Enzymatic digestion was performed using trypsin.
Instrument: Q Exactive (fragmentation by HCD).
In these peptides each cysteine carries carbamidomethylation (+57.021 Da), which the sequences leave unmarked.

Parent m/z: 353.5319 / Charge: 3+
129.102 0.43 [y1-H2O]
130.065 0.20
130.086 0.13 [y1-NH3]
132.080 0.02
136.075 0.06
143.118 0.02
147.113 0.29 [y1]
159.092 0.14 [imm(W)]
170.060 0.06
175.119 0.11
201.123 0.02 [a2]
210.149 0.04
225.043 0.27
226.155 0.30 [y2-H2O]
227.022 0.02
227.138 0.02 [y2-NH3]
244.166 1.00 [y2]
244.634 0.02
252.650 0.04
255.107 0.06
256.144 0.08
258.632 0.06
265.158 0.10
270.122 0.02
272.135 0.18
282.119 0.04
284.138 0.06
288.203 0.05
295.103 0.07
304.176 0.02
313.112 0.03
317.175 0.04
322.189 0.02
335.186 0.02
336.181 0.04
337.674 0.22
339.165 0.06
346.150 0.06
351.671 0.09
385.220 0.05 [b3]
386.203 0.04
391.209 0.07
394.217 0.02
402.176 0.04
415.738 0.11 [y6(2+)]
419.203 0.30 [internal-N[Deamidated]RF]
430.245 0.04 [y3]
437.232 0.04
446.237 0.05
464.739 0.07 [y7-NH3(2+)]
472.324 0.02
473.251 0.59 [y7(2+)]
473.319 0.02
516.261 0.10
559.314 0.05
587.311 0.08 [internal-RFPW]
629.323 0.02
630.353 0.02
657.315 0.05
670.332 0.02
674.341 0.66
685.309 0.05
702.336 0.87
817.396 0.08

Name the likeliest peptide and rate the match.
IN[Deamidated]RFPWPK
Confidence: 0.99
Alternatives: n/a